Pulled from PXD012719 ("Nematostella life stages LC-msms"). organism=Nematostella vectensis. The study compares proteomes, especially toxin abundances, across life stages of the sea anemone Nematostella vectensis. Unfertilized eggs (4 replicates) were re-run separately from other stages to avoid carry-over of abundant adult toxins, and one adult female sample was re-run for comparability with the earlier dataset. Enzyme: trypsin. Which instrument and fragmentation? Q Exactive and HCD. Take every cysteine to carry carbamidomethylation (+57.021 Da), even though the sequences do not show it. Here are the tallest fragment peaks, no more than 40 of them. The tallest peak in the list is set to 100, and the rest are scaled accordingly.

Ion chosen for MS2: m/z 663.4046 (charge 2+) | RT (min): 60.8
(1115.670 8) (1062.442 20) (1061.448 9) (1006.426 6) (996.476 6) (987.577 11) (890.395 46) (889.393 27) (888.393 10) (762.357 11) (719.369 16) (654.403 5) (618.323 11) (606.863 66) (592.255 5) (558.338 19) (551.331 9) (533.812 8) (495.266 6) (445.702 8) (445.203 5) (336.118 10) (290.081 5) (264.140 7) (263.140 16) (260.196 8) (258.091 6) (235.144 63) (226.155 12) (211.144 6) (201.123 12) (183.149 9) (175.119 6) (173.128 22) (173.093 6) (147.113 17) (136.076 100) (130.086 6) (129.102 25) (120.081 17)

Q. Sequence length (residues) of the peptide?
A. 11 residues long.

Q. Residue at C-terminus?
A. That is lysine (K).

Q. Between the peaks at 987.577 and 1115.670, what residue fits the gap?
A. The gap amounts to 128.093; the matching residue is lysine (K) at residue mass 128.095.

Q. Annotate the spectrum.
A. 147.113 (y1 +K), 260.196 (y2 +L), 987.577 (y8), 1115.670 (y9 +K), 558.338 (y9++), 606.863 (y10++ +P), 211.144 (b2 +IP), 533.812 (b9++), 129.102 (y1-H2O), 130.086 (y1-NH3), 183.149 (a2), 654.403 (parent-H2O++)

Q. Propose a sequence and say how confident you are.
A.
  IPKEELDKILK, probability 0.99

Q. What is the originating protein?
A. FAS1 domain-containing protein (NEMVEDRAFT_v1g170371, A7SGF7), residues 159 to 169.

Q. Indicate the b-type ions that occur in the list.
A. b2 and b9.

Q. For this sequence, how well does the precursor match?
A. From the calculated m/z, 663.4056, an error of -1.5 ppm follows.

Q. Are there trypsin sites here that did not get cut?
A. 2 left uncut: after K3 and K8.